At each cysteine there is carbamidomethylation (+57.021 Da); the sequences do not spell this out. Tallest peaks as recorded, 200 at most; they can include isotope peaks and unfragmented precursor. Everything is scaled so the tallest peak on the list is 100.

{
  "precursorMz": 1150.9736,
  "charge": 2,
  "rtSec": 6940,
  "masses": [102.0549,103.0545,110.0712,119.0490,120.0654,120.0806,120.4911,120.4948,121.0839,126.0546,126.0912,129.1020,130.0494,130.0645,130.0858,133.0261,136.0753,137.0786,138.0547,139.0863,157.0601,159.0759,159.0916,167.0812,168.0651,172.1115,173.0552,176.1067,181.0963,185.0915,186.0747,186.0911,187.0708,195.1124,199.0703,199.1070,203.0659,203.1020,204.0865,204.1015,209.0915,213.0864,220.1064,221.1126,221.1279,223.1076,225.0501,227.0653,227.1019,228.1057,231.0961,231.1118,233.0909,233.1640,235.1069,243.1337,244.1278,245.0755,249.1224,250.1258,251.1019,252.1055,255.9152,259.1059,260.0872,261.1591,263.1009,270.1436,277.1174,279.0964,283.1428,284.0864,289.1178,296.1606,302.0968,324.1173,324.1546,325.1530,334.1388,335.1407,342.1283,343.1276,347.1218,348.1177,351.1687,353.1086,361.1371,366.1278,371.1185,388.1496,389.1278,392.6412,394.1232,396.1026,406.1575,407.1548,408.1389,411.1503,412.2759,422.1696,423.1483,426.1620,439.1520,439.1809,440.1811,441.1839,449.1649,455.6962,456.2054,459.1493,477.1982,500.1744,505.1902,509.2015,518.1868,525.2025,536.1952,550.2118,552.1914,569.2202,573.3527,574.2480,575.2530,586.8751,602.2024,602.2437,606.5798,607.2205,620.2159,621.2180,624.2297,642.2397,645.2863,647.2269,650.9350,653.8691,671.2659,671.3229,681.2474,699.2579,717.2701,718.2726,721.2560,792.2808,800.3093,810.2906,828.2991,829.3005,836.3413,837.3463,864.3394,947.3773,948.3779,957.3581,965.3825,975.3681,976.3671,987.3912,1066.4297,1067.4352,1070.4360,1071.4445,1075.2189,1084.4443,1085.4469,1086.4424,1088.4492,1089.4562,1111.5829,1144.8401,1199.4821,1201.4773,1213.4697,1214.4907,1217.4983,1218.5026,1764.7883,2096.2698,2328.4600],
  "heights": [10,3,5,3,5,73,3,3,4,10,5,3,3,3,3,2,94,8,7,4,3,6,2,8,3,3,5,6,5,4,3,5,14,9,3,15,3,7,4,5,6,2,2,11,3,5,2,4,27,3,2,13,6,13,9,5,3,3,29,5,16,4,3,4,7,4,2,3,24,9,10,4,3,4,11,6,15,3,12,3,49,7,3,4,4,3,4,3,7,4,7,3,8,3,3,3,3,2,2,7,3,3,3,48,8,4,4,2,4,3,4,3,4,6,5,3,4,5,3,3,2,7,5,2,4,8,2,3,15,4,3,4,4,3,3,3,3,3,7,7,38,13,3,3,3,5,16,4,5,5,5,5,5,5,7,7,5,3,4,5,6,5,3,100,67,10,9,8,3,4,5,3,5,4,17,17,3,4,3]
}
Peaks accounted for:
ion	m/z
y1 +T	120.07
y2 +T	221.11
y8	987.39
y9 +P	1084.44
b2 +EF	277.12
b5 +YSD	642.24
b6 +G	699.26
b7 +E	828.30
b8 +F	975.37
b9 +I	1088.45
b10 +E	1217.50
y2-H2O	203.10
y9-H2O	1066.43
b2-H2O	259.11
b3-H2O	422.17
b4-H2O	509.20
b5-H2O	624.23
b6-H2O	681.25
b7-H2O	810.29
b8-H2O	957.36
b9-H2O	1070.44
b10-H2O	1199.48
a1	102.05
a2	249.12
a6	671.27
a7	800.31
a8	947.38
internal GE-CO	159.08
internal DG	173.06
internal GE	187.07
internal PP	195.11
internal EP-CO	199.11
internal SD	203.07
internal EP-H2O	209.09
internal YS-CO	223.11
internal ED-H2O	227.07
internal EP	227.10
internal YS-H2O	233.09
internal FI-CO	233.16
internal DF-CO	235.11
internal IE	243.13
internal ED	245.08
internal YS	251.10
internal SDG	260.09
internal FI	261.16
internal DF	263.10
internal DY	279.10
internal DGE-H2O	284.09
internal DGE	302.10
internal PED-H2O	324.12
internal EPP	324.15
internal GEF	334.14
internal PED	342.13
internal YSD-H2O	348.12
internal YSD	366.13
internal SDGE	389.13
internal DYD	394.12
internal EDY	408.14
internal YSDG	423.15
internal YDF	426.16
internal PPED	439.18
internal DGEF	449.16
internal PEDY	505.19
internal PPEDY	602.24
internal PEDYD	620.22
internal PPEDYD	717.27
imm. F	120.08
imm. Y	136.08
imm. F M+1	121.08
imm. Y M+1	137.08
internal EP M+1	228.11
a2 M+1	250.13
internal YS M+1	252.11
internal GEF M+1	335.14
internal PPED M+1	440.18
internal PPED M+2	441.18
internal PEDYD M+1	621.22
internal PPEDYD M+1	718.27
b7 M+1	829.30
a8 M+1	948.38
b8 M+1	976.37
y9-H2O M+1	1067.44
b9-H2O M+1	1071.44
y9 M+1	1085.45
y9 M+2	1086.44
b9 M+1	1089.46
b10 M+1	1218.50
Sequence: EFYSDGEFIEPPEDYDFTT
Assignment confidence: 0.99
PTMs: none
Formula: C106H137N19O39
Calculated mass: 2299.9321 Da
Precursor mass error: +0.2 ppm
Intensity explained: 75%
Bonds covered: 10 of 18
Measured neutral mass: 2299.933 Da
Specificity: one end was not made by the enzyme
Residues whose order the peaks leave open: E1-F2, Y3-D5, P12-F17

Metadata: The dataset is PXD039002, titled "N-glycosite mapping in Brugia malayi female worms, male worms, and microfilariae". organism=Brugia malayi. Sample details: material: microfilariae; time: microfilariae; treatment: PNGase F deglycosylation in 18O water; extract: total tryptic peptides (no enrichment). The protein sample was treated with trypsin for digestion. Peptides were fragmented with HCD and the spectra were recorded on Q Exactive.